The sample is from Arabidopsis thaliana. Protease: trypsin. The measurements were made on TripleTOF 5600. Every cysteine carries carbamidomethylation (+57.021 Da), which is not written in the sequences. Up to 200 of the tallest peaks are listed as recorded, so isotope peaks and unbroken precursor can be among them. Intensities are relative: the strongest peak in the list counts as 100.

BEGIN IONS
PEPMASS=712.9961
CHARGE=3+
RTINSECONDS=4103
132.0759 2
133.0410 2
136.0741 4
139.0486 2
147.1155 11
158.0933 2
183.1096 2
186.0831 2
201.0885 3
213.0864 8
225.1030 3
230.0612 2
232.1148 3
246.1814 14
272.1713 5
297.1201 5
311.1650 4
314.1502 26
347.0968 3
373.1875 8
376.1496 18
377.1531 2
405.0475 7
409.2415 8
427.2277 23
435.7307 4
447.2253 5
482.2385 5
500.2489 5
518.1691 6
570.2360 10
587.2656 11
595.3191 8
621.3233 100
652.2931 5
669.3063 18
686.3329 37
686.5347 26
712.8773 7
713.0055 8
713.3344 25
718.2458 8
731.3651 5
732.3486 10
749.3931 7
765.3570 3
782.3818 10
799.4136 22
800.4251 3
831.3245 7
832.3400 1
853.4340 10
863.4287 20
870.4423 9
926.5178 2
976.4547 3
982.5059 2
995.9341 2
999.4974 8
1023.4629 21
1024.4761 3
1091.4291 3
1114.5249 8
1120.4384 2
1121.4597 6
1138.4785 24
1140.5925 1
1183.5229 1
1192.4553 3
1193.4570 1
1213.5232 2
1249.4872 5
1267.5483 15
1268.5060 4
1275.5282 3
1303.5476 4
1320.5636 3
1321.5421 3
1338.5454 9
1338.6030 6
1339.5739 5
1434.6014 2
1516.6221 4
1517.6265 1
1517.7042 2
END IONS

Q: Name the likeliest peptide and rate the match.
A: NAQLCVLAEDCNQPDYVK
Probability correct: 0.99

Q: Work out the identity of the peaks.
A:
147.1155	y_1+ +K
246.1814	y_2+ +V
409.2415	y_3+ +Y
621.3233	y_5+ +PD
311.1650	y_5++
749.3931	y_6+ +Q
863.4287	y_7+ +N
1023.4629	y_8+ +C
1138.4785	y_9+ +D
1267.5483	y_10+ +E
1338.5454	y_11+ +A
976.4547	y_16++
314.1502	b_3+ +NAQ
427.2277	b_4+ +L
587.2656	b_5+ +C
686.3329	b_6+ +V
799.4136	b_7+ +L
870.4423	b_8+ +A
999.4974	b_9+ +E
1114.5249	b_10+ +D
1516.6221	b_13+ +CNQ
731.3651	y_6-H2O+
732.3486	y_6-NH3+
1121.4597	y_9-NH3+
1320.5636	y_11-H2O+
1321.5421	y_11-NH3+
1434.6014	y_12-NH3+
297.1201	b_3-NH3+
570.2360	b_5-NH3+
669.3063	b_6-NH3+
782.3818	b_7-NH3+
853.4340	b_8-NH3+
158.0933	a_2+
201.0885	internal AE
213.0864	internal PD
376.1496	internal PDY
518.1691	internal DCNQ
136.0741	imm(Y)
377.1531	internal PDY isotope
1517.6265	b_13+ isotope